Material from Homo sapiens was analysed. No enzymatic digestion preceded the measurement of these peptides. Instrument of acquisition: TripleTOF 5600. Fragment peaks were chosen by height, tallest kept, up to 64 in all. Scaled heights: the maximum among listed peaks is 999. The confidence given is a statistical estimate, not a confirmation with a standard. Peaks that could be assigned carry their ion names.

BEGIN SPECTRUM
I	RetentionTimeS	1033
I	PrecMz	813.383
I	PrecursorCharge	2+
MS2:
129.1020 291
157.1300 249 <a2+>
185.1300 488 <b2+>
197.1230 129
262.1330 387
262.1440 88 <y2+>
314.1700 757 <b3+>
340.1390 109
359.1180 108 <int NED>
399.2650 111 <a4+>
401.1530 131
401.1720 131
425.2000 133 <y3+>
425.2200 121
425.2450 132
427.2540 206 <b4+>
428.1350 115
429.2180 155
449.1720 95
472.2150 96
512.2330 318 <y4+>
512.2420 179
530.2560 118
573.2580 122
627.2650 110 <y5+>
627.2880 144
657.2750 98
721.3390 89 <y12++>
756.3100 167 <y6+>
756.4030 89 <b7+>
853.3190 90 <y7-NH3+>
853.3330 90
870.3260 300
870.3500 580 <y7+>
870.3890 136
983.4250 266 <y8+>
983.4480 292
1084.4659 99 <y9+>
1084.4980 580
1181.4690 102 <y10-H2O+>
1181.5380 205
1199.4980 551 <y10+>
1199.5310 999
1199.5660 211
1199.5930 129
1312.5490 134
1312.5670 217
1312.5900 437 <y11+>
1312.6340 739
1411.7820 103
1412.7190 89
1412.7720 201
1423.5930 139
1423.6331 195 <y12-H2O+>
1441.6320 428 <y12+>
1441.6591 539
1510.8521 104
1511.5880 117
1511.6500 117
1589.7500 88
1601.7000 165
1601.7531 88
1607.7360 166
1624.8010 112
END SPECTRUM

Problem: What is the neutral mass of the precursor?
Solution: 1624.751 Da, calculated as (m/z − 1.00728) × 2.

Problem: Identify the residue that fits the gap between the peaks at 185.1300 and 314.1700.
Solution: Gap: 129.0400 | Match: glutamate (E) | Residue mass: 129.0426

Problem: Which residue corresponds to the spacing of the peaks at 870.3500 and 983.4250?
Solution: Measured gap 113.0750 versus residue mass 113.0841: a match to leucine or isoleucine (L/I).

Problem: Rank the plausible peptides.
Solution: IAELDTLNEDSYKD (confidence 0.99)

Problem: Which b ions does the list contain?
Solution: b2, b3, b4 and b7.

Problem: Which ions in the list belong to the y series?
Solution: y2, y3, y4, y5, y6, y7, y8, y9, y10, y11 and y12.

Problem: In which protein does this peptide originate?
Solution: 14-3-3 protein eta (YWHAH, Q04917), residues 205 to 218 (not unique: other genes encoding it, 2).

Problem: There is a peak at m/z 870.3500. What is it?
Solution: The signal at m/z 870.3500 corresponds to y7+, namely the last 7 residues (NEDSYKD), charge 1+.